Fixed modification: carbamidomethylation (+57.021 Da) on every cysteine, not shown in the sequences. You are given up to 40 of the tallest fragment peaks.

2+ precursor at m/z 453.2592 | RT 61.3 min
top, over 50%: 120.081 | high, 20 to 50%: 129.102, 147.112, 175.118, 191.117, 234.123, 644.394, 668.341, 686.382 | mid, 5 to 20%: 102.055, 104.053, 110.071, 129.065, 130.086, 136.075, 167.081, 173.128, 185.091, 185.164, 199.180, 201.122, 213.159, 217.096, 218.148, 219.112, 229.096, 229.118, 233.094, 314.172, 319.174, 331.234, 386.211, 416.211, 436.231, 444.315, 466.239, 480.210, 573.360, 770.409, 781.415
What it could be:
#1 NFAEIIAK, confident, 99%
Matched intensity: 59%
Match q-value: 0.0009
Source protein: Protein root UVB sensitive 1, chloroplastic (AXG93_2587s1460, A0A176WS49)
Species: Marchantia polymorpha
Neutral mass: 904.504 Da
Fragment matches: 102.055: Imm-E; 120.081: Imm-F; 129.102: y1-H2O; 130.086: y1-NH3; 147.112: y1; 191.117: internal-FA-CO; 201.122: y2-NH3; 218.148: y2; 219.112: internal-FA; 234.123: a2; 314.172: internal-AEI; 331.234: y3; 444.315: y4; 573.360: y5; 644.394: y6

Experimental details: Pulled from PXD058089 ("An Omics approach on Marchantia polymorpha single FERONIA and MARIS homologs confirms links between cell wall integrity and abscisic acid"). This one is from Marchantia polymorpha. The sample: run type: fraction series; material: thallus with rhizoids; pooled conditions: Tak-1, Tak-2, Mpfer-1, Mpmri-1; extract: strong cation exchange fractionation; fraction: SCX fraction 8. Digestion enzyme: trypsin. Precursors were fragmented using HCD; instrument: Q Exactive Plus.